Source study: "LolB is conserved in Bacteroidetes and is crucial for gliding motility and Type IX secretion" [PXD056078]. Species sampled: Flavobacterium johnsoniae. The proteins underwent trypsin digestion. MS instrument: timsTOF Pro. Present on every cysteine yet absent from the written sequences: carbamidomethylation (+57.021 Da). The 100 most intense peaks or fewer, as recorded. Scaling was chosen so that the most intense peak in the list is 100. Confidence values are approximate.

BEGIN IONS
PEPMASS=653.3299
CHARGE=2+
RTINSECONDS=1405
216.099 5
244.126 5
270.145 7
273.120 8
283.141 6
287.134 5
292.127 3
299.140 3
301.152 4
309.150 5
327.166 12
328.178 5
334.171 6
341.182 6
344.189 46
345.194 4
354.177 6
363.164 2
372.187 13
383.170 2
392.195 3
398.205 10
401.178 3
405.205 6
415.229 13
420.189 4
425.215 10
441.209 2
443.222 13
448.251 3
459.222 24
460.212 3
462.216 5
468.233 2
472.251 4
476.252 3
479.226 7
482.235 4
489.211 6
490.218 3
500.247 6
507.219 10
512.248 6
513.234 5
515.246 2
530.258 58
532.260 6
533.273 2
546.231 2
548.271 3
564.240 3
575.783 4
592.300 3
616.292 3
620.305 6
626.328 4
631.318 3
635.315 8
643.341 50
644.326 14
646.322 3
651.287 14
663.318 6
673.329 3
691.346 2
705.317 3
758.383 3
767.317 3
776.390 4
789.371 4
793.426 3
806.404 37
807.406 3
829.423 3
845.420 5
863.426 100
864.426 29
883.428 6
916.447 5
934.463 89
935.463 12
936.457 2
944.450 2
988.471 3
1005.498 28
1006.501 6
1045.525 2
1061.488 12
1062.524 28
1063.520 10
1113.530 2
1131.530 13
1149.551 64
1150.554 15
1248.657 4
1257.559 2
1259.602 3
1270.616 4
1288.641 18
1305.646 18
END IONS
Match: GVSGAAGYIADNT(-18.01)K
Confidence: fairly high, 85%
Lower-ranked matches: none
PTMs: dehydration on T13
Precursor error: +7.0 ppm
Bond coverage: 10 of 13
Source protein: Susd and RagB outer membrane lipoprotein (SAMN05444388_10227, A0A1M5IBB6)
Species: Flavobacterium johnsoniae
Order not fixed by the main ion series: G1-V2, N12-K14
Ion assignments: internal-SGA = 216.10, b_3 = 244.13, b_4-H2O = 283.14, internal-SGAA = 287.13, internal-AGY = 292.13, b_4 = 301.15, y_3-NH3 = 327.17, y_3 = 344.19, y_3 M+1 = 345.19, b_5-H2O = 354.18, internal-AAGY = 363.16, b_5 = 372.19, a_6 = 415.23, b_6-H2O = 425.22, y_4-H2O = 441.21, b_6 = 443.22, y_4 = 459.22, a_7 = 472.25, b_7-H2O = 482.24, b_7 = 500.25, y_5-H2O = 512.25, y_5-NH3 = 513.23, y_5 = 530.26, y_13-NH3 2+ = 616.29, a_8 = 635.32, y_6 = 643.34, prec-H2O 2+ = 644.33, b_8 = 663.32, b_9-H2O = 758.38, b_9 = 776.39, y_7-NH3 = 789.37, y_7 = 806.40, y_7 M+1 = 807.41, b_10-H2O = 829.42, y_8-H2O = 845.42, y_8 = 863.43, y_8 M+1 = 864.43, y_9-H2O = 916.45, y_9 = 934.46, y_9 M+1 = 935.46, b_11-H2O = 944.45, y_10-NH3 = 988.47, y_10 = 1005.50, y_10 M+1 = 1006.50, y_11 = 1062.52, y_11 M+1 = 1063.52, y_12-H2O = 1131.53, y_12 = 1149.55, y_12 M+1 = 1150.55, prec = 1305.65